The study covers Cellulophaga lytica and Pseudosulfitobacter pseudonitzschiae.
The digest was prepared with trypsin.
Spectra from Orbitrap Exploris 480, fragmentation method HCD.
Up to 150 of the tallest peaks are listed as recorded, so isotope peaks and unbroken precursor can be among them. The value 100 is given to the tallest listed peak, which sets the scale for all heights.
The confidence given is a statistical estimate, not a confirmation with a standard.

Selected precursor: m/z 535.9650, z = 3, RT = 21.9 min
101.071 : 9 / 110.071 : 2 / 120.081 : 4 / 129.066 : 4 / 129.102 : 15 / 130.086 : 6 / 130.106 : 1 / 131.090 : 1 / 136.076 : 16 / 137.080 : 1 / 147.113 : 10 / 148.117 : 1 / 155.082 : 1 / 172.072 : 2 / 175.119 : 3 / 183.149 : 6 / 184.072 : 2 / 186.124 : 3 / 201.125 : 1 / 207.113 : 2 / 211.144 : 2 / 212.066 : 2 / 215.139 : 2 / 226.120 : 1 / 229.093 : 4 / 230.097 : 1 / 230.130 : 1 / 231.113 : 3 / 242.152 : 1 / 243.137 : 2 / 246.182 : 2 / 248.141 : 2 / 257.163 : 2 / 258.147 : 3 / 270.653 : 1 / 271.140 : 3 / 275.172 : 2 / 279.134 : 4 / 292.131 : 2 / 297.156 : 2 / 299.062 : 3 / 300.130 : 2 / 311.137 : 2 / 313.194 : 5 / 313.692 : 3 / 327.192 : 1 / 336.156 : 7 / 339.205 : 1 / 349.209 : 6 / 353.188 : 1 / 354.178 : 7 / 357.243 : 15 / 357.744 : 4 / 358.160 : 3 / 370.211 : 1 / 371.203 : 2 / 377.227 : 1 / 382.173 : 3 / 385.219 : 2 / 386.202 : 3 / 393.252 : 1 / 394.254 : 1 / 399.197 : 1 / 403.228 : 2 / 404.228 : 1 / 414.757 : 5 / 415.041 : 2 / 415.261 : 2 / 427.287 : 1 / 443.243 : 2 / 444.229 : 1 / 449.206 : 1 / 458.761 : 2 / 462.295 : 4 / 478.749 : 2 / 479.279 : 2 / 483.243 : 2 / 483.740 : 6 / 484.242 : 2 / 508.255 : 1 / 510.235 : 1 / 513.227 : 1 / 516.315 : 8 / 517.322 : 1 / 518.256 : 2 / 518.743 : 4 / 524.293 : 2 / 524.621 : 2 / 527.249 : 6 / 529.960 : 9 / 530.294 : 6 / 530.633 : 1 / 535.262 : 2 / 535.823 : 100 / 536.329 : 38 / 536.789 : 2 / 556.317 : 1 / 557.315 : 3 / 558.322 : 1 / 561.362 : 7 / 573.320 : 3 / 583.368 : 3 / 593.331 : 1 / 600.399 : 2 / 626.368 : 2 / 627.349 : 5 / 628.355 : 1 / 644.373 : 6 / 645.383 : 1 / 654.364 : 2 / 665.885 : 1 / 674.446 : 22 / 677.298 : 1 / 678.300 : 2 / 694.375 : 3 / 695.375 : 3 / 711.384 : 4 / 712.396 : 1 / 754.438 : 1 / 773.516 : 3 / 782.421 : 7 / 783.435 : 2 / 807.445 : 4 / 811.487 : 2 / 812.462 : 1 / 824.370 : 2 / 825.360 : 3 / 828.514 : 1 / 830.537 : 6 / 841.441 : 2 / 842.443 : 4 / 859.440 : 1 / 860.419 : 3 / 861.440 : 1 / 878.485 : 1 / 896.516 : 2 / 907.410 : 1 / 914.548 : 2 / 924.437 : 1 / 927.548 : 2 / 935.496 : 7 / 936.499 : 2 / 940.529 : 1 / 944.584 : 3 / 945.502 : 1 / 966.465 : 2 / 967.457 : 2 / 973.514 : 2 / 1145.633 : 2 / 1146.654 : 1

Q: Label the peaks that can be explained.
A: 147.113 (y_1 +K); 275.172 (y_2 +Q); 403.228 (y_3 +Q); 516.315 (y_4 +L); 644.373 (y_5 +Q); 807.445 (y_6 +Y); 935.496 (y_8 +GA); 1145.633 (y_10 +PI); 573.320 (y_10^2); 665.885 (y_12^2 +GK); 129.102 (y_1-H2O); 130.086 (y_1-NH3); 257.163 (y_2-H2O); 258.147 (y_2-NH3); 385.219 (y_3-H2O); 386.202 (y_3-NH3); 627.349 (y_5-NH3); 861.440 (y_7-NH3); 443.243 (b_4-H2O); 444.229 (b_4-NH3); 270.653 (b_5-H2O^2); 271.140 (b_5-NH3^2); 654.364 (b_6-NH3); 327.192 (b_6-H2O^2); 711.384 (b_7-NH3); 782.421 (b_8-NH3); 593.331 (b_11-H2O^2); 101.071 (a_1); 248.141 (a_2); 529.960 (prec-H2O^3); 242.152 (IGA internal); 292.131 (GAY internal); 339.205 (PIGA internal); 370.211 (QLQ internal); 120.081 (imm(F)); 136.076 (imm(Y)); 130.106 (y_1-H2O M+1); 131.090 (y_1-NH3 M+1); 137.080 (imm(Y) M+1); 148.117 (y_1 M+1); 404.228 (y_3 M+1); 517.322 (y_4 M+1); 530.294 (prec-H2O^3 M+1); 530.633 (prec-H2O^3 M+2); 628.355 (y_5-NH3 M+1); 645.383 (y_5 M+1); 936.499 (y_8 M+1)

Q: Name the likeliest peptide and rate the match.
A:
#1 QFGKPIGAYQLQQK 99%

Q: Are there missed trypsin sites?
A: It has none.

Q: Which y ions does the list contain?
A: y1, y2, y3, y4, y5, y6, y8, y10 and y12.